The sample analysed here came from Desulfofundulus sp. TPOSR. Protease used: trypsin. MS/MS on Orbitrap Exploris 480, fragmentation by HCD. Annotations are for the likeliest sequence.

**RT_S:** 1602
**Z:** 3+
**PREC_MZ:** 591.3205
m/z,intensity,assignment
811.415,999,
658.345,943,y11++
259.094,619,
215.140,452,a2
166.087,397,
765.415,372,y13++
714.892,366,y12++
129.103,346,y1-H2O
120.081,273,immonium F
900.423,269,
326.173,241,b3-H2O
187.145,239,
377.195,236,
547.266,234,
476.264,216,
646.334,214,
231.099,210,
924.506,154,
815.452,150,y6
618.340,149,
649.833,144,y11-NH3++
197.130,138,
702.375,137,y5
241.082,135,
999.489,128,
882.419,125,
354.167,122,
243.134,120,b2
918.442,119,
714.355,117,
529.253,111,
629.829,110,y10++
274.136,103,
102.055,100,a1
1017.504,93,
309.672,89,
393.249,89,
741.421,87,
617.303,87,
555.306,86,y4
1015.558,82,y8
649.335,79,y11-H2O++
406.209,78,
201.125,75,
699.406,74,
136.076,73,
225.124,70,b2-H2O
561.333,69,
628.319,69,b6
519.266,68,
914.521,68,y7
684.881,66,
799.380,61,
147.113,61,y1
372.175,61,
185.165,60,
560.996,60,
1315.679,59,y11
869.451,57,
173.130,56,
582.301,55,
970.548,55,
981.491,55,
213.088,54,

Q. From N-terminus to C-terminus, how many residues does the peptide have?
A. 15 amino acid residues.

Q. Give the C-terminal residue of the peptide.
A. The residue is lysine (K).

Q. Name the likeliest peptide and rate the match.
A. ELTLGNETVLFRHDK (99%)

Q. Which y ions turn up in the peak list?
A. y1, y4, y5, y6, y7, y8, y10, y11, y12 and y13.

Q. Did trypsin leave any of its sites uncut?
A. 1 missed: after R12.

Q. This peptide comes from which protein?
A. CO-methylating acetyl-CoA synthase corrinoid iron-sulfur protein large subunit (SAMN02745219_00979, A0A1M6DNA6, Desulfofundulus thermosubterraneus), residues 72 to 86.

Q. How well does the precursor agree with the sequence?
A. With a calculated m/z of 591.3161, the error comes to +7.5 ppm.